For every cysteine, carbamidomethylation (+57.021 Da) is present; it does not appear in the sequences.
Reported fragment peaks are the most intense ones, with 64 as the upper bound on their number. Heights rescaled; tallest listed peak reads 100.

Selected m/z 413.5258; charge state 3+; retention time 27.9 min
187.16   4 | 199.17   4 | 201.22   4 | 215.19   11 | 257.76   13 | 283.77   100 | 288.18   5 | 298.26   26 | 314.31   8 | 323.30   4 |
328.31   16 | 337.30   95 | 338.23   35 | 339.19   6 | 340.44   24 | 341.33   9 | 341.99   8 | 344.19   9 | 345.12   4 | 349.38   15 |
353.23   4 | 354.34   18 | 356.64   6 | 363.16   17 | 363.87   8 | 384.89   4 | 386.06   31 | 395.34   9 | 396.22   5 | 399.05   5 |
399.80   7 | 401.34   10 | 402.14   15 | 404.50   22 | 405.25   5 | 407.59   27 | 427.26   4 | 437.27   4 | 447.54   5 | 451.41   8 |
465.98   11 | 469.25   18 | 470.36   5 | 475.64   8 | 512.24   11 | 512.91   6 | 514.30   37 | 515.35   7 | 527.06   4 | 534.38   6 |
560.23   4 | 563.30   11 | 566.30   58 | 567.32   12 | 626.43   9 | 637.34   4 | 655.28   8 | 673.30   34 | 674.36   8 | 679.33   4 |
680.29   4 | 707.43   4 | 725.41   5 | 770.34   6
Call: LGHYSDPMYR
Probability correct: 99%
Mods: none
Matched intensity: 48%
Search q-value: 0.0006
Taxon: Homo sapiens
Annotation:
m/z 283.77: y_4(2+)
m/z 337.30: b_6(2+)
m/z 566.30: y_4
m/z 673.30: b_6
m/z 386.06: b_7(2+)
m/z 407.59: precursor-18(3+)
m/z 469.25: y_3
m/z 328.31: b_6-18(2+)
m/z 567.32: y_4 13C
m/z 563.30: y_9(2+)
m/z 655.28: b_6-18
m/z 674.36: b_6 13C
m/z 770.34: b_7
m/z 470.36: y_3 13C
m/z 384.89: y_6(2+)

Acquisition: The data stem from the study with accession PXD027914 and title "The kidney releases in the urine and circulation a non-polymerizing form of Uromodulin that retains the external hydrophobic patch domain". Taxonomy: Homo sapiens. Proteins were digested with trypsin. How were the ions fragmented? By CID. Fragment m/z values are accurate only to about 0.5.